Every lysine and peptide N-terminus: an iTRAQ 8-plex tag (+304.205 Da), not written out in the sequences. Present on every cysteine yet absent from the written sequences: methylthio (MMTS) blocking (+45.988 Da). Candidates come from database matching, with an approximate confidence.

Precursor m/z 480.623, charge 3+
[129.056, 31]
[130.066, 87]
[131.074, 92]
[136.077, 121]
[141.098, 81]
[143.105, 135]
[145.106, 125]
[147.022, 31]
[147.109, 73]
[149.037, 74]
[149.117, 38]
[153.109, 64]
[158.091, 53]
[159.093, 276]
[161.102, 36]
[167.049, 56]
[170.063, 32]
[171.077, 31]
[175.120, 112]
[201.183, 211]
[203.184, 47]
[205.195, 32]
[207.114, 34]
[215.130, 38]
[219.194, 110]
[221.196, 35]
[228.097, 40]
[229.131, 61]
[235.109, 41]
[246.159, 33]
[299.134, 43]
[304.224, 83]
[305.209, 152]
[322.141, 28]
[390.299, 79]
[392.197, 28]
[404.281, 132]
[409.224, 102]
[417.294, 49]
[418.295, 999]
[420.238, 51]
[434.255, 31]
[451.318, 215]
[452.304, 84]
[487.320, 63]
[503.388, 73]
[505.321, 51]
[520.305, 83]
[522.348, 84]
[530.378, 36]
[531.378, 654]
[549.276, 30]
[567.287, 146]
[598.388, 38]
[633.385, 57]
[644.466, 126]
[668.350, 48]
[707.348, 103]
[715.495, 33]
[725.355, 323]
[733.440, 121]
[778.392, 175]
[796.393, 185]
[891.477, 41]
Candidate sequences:
#1 LIIAGTSAYAR, 99%
PTMs: only the fixed ones; Formula: C58[13C]7H110N17[15N]O18; Calculated mass: 1438.8451 Da; Explained intensity: 55%; Backbone bonds with an ion: 8 of 10; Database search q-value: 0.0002; Protein match: Serine hydroxymethyltransferase, mitochondrial (SHMT2, P34897); Taxon: Homo sapiens
What each peak is:
136.077 → Y immonium
158.091 → y1-NH3
175.120 → y1
207.114 → internal AY-CO
229.131 → y2-NH3
235.109 → internal AY
246.159 → y2
305.209 → tag ion
322.141 → internal SAY
390.299 → a1
392.197 → y3-NH3
409.224 → y3
418.295 → b1
503.388 → a2
531.378 → b2
549.276 → y5-H2O
567.287 → y5
644.466 → b3
707.348 → y7-H2O
715.495 → b4
725.355 → y7
778.392 → y8-H2O
796.393 → y8
891.477 → y9-H2O

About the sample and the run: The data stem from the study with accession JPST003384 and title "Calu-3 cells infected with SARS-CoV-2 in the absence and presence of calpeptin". Source organism: Homo sapiens. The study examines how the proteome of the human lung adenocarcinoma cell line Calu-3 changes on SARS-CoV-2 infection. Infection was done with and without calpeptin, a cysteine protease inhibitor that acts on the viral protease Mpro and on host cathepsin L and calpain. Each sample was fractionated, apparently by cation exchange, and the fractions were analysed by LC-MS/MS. Experimental condition: strain: Calu-3; material: cells. Digestion was done with trypsin. What were the spectra measured on? TripleTOF 5600.